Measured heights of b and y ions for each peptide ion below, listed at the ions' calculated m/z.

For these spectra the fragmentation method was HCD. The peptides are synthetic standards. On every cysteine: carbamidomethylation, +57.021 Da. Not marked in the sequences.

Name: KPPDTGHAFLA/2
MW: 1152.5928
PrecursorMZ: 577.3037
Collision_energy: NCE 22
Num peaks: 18
203.139 84 y2
226.155 40 b2
350.207 41 y3
367.185 12 b7(2+)
402.704 89 b8(2+)
421.245 16 y4
438.235 36 b4
464.730 11 y9(2+)
476.238 569 b9(2+)
513.256 259 y10(2+)
532.780 999 b10(2+)
615.325 9 y6
716.373 29 y7
733.363 56 b7
804.400 99 b8
928.452 111 y9
951.468 85 b9
1025.505 81 y10

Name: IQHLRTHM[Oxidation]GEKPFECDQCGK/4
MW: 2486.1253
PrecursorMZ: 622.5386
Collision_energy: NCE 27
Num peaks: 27
147.113 25 y1
204.134 23 y2
242.150 187 b2
324.701 14 b5(2+)
379.209 78 b3
443.754 28 b7(2+)
482.254 14 b12(3+)
492.223 46 y4
517.272 18 b8(2+)
531.277 38 b13(3+)
545.782 14 b9(2+)
570.726 56 y9(2+)
627.635 21 b15(3+)
665.954 126 y16(3+)
665.977 126 b16(3+)
674.351 41 b11(2+)
703.649 245 y17(3+)
727.806 38 y12(2+)
749.335 999 y18(3+)
762.007 15 b18(3+)
767.281 62 y6
792.021 112 y19(3+)
796.412 18 b13(2+)
801.323 51 y13(2+)
860.933 14 b14(2+)
896.324 30 y7
1140.445 49 y9

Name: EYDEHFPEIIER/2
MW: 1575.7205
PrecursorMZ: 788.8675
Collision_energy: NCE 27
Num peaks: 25
175.119 95 y1
293.113 14 b2
304.162 33 y2
408.140 23 b3
417.246 61 y3
452.250 5 y7(2+)
520.780 184 y8(2+)
530.330 71 y4
537.183 25 b4
585.301 127 y9(2+)
642.815 145 y10(2+)
659.372 25 y5
674.242 251 b5
724.346 110 y11(2+)
756.425 999 y6
821.310 293 b6
903.493 471 y7
918.363 4 b7
1040.552 135 y8
1047.405 20 b8
1160.490 29 b9
1169.595 28 y9
1273.573 14 b10
1284.622 34 y10
1402.616 21 b11

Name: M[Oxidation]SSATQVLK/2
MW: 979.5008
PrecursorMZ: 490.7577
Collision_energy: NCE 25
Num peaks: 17
147.113 337 y1
235.075 737 b2
260.197 289 y2
294.689 19 y5(2+)
322.107 82 b3
330.208 7 y6(2+)
359.265 154 y3
373.724 18 y7(2+)
393.144 47 b4
487.324 138 y4
494.192 21 b5
588.372 438 y5
622.250 35 b6
659.409 507 y6
721.319 70 b7
746.441 999 y7
833.473 413 y8

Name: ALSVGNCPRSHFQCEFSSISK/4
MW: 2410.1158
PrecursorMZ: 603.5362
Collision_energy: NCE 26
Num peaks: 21
147.113 27 y1
185.128 125 b2
234.145 28 y2
272.160 22 b3
371.229 7 b4
542.293 5 b6
543.250 9 y9(2+)
616.784 13 y10(2+)
661.965 11 y16(3+)
668.361 14 y6
680.972 282 y17(3+)
713.995 152 y18(3+)
743.005 999 y19(3+)
780.700 19 y20(3+)
797.404 9 y7
855.407 49 y14(2+)
935.422 22 y15(2+)
957.435 28 y8
992.444 14 y16(2+)
1020.954 132 y17(2+)
1085.493 16 y9

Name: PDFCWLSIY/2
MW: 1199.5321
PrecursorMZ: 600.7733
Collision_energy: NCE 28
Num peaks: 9
182.081 999 y1
213.087 38 b2
295.165 261 y2
360.155 68 b3
382.197 68 y3
520.186 168 b4
706.265 306 b5
819.349 291 b6
906.381 395 b7

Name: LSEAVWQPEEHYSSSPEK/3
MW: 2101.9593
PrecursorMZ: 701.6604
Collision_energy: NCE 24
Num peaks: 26
147.113 40 y1
201.123 207 b2
330.166 107 b3
373.208 53 y3
401.203 278 b4
460.240 21 y4
500.271 146 b5
547.272 12 y5
596.759 14 y10(2+)
634.304 35 y6
645.286 730 y11(2+)
686.351 39 b6
709.315 145 y12(2+)
797.368 38 y7
802.355 999 y13(2+)
814.409 35 b7
851.889 446 y14(2+)
887.408 352 y15(2+)
934.427 25 y8
951.929 270 y16(2+)
995.445 275 y17(2+)
1040.505 10 b9
1063.469 18 y9
1289.564 393 y11
1417.623 21 y12
1603.702 15 y13

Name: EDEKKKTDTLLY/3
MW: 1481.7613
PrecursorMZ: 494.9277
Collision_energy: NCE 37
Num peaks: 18
182.081 999 y1
245.077 94 b2
295.165 90 y2
374.119 24 b3
408.249 25 y3
427.237 12 y7(2+)
487.743 18 b8(2+)
538.267 53 b9(2+)
594.809 136 b10(2+)
630.309 26 b5
651.351 29 b11(2+)
725.372 15 y6
758.404 15 b6
853.467 15 y7
859.452 11 b7
974.479 23 b8
1075.527 14 b9
1188.611 15 b10

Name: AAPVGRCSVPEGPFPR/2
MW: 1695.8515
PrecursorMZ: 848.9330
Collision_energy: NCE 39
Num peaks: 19
143.081 34 b2
175.119 261 y1
240.134 197 b3
272.172 246 y2
419.240 34 y3
516.293 73 y4
552.325 100 b6
573.314 999 y5
679.835 92 y12(2+)
712.356 53 b7
777.896 135 y14(2+)
799.410 759 y7
898.456 389 b9
898.478 389 y8
985.510 193 y9
1124.552 348 b11
1145.541 302 y10
1181.573 281 b12
1425.694 67 b14

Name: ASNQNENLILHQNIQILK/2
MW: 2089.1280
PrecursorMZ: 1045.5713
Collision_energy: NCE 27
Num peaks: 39
147.113 121 y1
260.197 369 y2
373.281 303 y3
401.178 133 b4
501.340 341 y4
515.221 125 b5
614.424 101 y5
644.263 167 b6
723.943 53 y12(2+)
728.466 252 y6
738.863 89 b13(2+)
758.306 115 b7
788.464 48 y13(2+)
795.405 173 b14(2+)
845.486 126 y14(2+)
856.525 405 y7
859.434 388 b15(2+)
871.390 340 b8
909.515 99 y15(2+)
915.977 341 b16(2+)
966.537 198 y16(2+)
972.518 194 b17(2+)
984.474 185 b9
993.584 877 y8
1010.053 69 y17(2+)
1097.559 107 b10
1106.668 999 y9
1219.752 525 y10
1234.617 231 b11
1332.836 150 y11
1362.676 135 b12
1446.879 243 y12
1476.719 85 b13
1575.922 141 y13
1589.803 229 b14
1689.965 80 y14
1717.862 171 b15
1830.946 105 b16
1944.030 40 b17

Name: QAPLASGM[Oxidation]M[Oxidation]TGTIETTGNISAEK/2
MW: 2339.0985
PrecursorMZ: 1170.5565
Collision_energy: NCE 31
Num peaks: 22
147.113 114 y1
200.103 106 b2
276.155 277 y2
297.156 134 b3
347.193 306 y3
410.240 105 b4
434.225 999 y4
481.277 255 b5
547.309 268 y5
661.352 109 y6
718.373 522 y7
819.421 497 y8
920.468 564 y9
1049.511 669 y10
1071.009 616 y21(2+)
1106.527 422 y22(2+)
1162.595 244 y11
1263.643 131 y12
1320.664 534 y13
1421.712 247 y14
1568.747 85 y15
1772.804 83 y17

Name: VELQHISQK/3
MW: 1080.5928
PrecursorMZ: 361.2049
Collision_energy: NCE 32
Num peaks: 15
138.089 9 y2(2+)
147.113 453 y1
229.118 221 b2
275.171 92 y2
306.677 212 y5(2+)
342.202 10 b3
362.203 999 y3
370.706 37 y6(2+)
427.248 73 y7(2+)
475.287 363 y4
491.769 27 y8(2+)
607.320 21 b5
612.346 474 y5
740.405 94 y6
853.489 10 y7